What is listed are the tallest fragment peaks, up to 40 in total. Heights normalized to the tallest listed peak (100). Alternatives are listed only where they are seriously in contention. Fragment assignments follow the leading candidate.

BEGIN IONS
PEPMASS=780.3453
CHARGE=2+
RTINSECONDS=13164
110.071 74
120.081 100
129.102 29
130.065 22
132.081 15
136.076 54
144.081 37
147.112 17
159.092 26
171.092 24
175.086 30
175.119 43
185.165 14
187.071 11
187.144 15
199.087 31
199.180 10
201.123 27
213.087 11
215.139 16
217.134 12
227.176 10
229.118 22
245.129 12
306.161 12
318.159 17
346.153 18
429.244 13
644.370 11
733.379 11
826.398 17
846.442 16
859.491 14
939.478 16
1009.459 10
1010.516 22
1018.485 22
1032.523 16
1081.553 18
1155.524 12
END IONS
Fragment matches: y1 +K at 147.112 | y6 at 826.398 | y7 +L at 939.478 | y8 +A at 1010.516 | y9 +A at 1081.553 | b2 +AD at 187.071 | y1-H2O at 129.102 | Y immonium at 136.076
Interpretation: ADMC[Carboxymethyl]AALC[Carboxymethyl]YEILK, 99%
Mass error: +2.8 ppm
Matched intensity: 20%
Bonds covered: 6 of 12
Protein: Dedicator of cytokinesis 9 (DOCK9, F7IN37)
Protein positions: 1527-1539
Residues whose order the peaks leave open: A1-D2, M3-C4, C8-L12

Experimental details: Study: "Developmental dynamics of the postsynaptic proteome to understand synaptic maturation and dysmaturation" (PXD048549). Species in the dataset: Callithrix jacchus and Mus musculus. Recorded for this sample: health: normal; time: adult; extract: postsynaptic density fraction. Protease used: trypsin. The instrument in this experiment was Q Exactive HF-X; ions were fragmented by HCD.